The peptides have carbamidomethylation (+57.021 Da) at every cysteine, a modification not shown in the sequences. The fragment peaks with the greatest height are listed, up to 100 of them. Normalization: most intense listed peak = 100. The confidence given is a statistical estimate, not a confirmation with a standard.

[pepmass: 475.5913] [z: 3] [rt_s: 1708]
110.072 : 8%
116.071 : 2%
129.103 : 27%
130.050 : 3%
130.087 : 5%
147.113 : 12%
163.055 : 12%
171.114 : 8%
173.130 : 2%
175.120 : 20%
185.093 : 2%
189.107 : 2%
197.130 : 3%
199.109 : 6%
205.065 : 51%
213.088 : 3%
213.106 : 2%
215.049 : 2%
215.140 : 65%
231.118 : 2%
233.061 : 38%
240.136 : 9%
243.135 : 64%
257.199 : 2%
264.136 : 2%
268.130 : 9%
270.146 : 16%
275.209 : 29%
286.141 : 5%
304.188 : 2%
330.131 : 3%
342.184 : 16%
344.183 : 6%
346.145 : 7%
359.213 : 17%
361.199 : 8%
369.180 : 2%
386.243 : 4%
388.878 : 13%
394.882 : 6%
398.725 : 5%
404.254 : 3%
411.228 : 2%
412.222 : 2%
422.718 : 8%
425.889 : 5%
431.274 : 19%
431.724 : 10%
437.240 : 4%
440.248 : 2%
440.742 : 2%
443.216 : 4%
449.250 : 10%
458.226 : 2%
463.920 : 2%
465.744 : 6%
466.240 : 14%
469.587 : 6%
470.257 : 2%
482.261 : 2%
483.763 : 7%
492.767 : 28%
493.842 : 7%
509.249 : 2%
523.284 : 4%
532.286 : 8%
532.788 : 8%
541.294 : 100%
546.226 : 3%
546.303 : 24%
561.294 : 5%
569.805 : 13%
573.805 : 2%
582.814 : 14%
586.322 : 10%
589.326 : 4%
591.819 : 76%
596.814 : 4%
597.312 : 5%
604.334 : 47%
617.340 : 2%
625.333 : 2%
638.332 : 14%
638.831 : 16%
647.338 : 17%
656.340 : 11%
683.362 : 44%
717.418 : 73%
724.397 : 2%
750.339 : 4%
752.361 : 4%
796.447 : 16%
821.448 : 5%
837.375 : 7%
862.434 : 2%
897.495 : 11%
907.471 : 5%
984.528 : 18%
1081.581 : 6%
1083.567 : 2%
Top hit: LETPSTLHDQKR (very high, 99%)
Modifications: none
Elemental formula: C60H101N19O21
Precursor error: +7.1 ppm
Share of listed intensity explained: 53%
From protein: Exocyst complex component 2 (EXOC2, Q96KP1)
Location: 344-355
Organism: Homo sapiens
Precursor neutral mass: 1423.752 Da
Fragment annotation: [(110.072, "Imm-H"), (171.114, "int(TP-CO)"), (175.120, "y1"), (185.093, "int(PS)"), (199.109, "int(TP)"), (215.140, "a2"), (243.135, "b2"), (268.130, "int(TPS-H2O)"), (286.141, "int(TPS)"), (342.184, "y5++"), (344.183, "b3"), (361.199, "y9+++"), (394.882, "y10+++"), (398.725, "y6++"), (431.274, "y3"), (440.248, "y7-H2O++"), (440.742, "y7-NH3++"), (449.250, "y7++"), (469.587, "p-H2O+++"), (483.763, "y8-H2O++"), (492.767, "y8++"), (509.249, "int(HDQK)"), (532.286, "y9-H2O++"), (532.788, "y9-H2O++ 13C"), (541.294, "y9++"), (546.303, "y4"), (582.814, "y10-H2O++"), (591.819, "y10++"), (647.338, "y11-H2O++"), (656.340, "y11++"), (683.362, "y5"), (724.397, "b7-H2O"), (796.447, "y6"), (897.495, "y7"), (984.528, "y8"), (1081.581, "y9")]

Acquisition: Derived from Homo sapiens. Fragmentation: HCD.